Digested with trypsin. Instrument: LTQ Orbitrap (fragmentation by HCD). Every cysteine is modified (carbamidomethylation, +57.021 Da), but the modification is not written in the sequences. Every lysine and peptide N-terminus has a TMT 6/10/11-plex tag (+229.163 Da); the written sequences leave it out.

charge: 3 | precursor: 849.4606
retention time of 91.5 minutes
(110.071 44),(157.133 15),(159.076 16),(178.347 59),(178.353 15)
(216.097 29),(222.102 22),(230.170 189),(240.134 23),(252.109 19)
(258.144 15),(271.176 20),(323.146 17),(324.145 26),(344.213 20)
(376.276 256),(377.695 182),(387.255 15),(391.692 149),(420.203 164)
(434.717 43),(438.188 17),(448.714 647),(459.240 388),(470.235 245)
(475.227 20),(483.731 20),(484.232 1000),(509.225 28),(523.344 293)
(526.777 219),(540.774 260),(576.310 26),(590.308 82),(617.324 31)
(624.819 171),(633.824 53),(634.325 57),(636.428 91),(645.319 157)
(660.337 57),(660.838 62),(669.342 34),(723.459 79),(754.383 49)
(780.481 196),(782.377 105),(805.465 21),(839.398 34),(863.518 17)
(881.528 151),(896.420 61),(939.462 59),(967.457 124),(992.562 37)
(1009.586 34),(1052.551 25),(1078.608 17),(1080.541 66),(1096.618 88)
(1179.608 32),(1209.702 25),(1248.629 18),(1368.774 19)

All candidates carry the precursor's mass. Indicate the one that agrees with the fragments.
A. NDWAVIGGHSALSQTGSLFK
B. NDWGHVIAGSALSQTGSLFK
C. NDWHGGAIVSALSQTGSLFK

It's C: NDWHGGAIVSALSQTGSLFK.

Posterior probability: 0.99
Explained peaks: 110.071 [imm. H]; 159.076 [int SA]; 216.097 [int SQ]; 230.170 [whole tag]; 240.134 [int VSA-H2O]; 252.109 [int HGG]; 258.144 [int VSA]; 323.146 [int HGGA]; 324.145 [int WH]; 344.213 [b1]; 376.276 [y1]; 391.692 [b4^2]; 420.203 [b5^2]; 438.188 [int WHGG]; 448.714 [b6^2]; 459.240 [b2]; 475.227 [b7-H2O^2]; 484.232 [b7^2]; 523.344 [y2]; 540.774 [b8^2]; 590.308 [b9^2]; 617.324 [a3]; 624.819 [b10-H2O^2]; 633.824 [b10^2]; 634.325 [b10^2 13C]; 636.428 [y3]; 645.319 [b3]; 660.337 [b11-H2O^2]; 660.838 [b11-H2O^2 13C]; 669.342 [b11^2]; 723.459 [y4]; 754.383 [a4]; 780.481 [y5]; 782.377 [b4]; 839.398 [b5]; 863.518 [y6-H2O]; 881.528 [y6]; 896.420 [b6]; 939.462 [a7]; 967.457 [b7]; 992.562 [y7-NH3]; 1009.586 [y7]; 1052.551 [a8]; 1078.608 [y8-H2O]; 1080.541 [b8]; 1096.618 [y8]; 1179.608 [b9]; 1209.702 [y9]; 1248.629 [b10-H2O]